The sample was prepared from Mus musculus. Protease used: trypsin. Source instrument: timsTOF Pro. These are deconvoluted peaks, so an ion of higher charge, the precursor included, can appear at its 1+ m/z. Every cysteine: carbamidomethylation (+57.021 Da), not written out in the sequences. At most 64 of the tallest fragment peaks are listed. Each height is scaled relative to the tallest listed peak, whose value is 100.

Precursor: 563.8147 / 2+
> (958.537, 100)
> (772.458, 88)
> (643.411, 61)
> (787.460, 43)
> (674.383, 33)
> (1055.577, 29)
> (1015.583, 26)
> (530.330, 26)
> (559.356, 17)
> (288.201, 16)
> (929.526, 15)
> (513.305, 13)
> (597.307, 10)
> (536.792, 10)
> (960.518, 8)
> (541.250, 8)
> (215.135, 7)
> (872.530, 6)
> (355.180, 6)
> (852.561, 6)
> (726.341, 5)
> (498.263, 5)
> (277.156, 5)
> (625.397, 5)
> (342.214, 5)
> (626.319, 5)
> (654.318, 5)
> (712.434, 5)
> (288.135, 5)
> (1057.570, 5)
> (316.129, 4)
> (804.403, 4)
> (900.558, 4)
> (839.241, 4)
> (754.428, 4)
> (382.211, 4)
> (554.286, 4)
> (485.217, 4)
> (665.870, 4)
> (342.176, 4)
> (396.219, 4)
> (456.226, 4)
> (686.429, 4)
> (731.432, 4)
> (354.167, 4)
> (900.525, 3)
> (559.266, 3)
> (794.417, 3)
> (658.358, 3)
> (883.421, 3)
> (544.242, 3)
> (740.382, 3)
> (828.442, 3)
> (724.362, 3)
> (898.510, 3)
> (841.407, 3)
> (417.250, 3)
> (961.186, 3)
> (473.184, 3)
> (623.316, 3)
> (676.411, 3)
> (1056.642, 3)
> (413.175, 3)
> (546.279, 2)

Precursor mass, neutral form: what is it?
That works out to 1125.615 Da: (m/z − 1.00728) × 2.

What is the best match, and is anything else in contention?
APWELLELR
Chance of being right: 0.99

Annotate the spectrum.
288.135: int. WE-CO; 288.201: y2; 316.129: int. WE; 355.180: b3; 417.250: y3; 513.305: y4-NH3; 530.330: y4; 597.307: b5; 625.397: y5-H2O; 643.411: y5; 772.458: y6; 958.537: y7; 1055.577: y8

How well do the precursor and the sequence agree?
The expected m/z is 563.8164, making the error -3.0 ppm.

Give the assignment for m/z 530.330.
The identity of the m/z 530.330 peak is y4: the last 4 residues (LELR), charge 1+.

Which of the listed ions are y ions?
y2, y3, y4, y5, y6, y7 and y8.